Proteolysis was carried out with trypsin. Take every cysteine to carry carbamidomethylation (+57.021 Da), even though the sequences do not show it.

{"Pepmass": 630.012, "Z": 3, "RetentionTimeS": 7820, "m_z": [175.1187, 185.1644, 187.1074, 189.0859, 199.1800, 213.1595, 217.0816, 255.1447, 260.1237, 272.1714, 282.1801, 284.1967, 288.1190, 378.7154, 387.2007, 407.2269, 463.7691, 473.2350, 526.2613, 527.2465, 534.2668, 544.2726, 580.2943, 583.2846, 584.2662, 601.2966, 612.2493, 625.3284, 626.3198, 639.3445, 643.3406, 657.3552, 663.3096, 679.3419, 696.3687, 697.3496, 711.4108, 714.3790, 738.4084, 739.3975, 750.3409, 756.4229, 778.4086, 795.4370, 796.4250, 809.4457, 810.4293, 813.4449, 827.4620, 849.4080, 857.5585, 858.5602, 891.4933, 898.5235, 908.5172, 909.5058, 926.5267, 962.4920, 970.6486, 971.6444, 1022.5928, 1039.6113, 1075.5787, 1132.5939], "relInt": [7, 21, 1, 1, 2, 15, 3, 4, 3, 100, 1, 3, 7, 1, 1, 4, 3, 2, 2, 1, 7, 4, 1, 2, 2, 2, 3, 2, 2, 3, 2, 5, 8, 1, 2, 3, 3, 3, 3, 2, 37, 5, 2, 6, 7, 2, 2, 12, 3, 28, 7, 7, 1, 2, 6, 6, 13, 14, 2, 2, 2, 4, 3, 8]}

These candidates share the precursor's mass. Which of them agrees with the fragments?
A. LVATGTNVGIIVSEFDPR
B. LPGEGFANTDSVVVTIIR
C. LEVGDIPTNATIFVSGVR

Option A. A count of matched b and y ions gives 17 for A, 2 for B and 1 for C.

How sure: 99%
Peak annotations: [(175.1187, "y1"), (185.1644, "a2"), (187.1074, "int VS"), (189.0859, "int SE-CO"), (213.1595, "b2"), (217.0816, "int SE"), (255.1447, "y2-NH3"), (260.1237, "int TGT"), (272.1714, "y2"), (284.1967, "b3"), (387.2007, "y3"), (473.2350, "y8-NH3 2+"), (534.2668, "y4"), (639.3445, "b7-H2O"), (657.3552, "b7"), (663.3096, "y5"), (738.4084, "b8-H2O"), (739.3975, "b8-NH3"), (750.3409, "y6"), (756.4229, "b8"), (795.4370, "b9-H2O"), (796.4250, "b9-NH3"), (813.4449, "b9"), (849.4080, "y7"), (908.5172, "b10-H2O"), (909.5058, "b10-NH3"), (926.5267, "b10"), (962.4920, "y8"), (1022.5928, "b11-NH3"), (1039.6113, "b11"), (1075.5787, "y9"), (1132.5939, "y10")]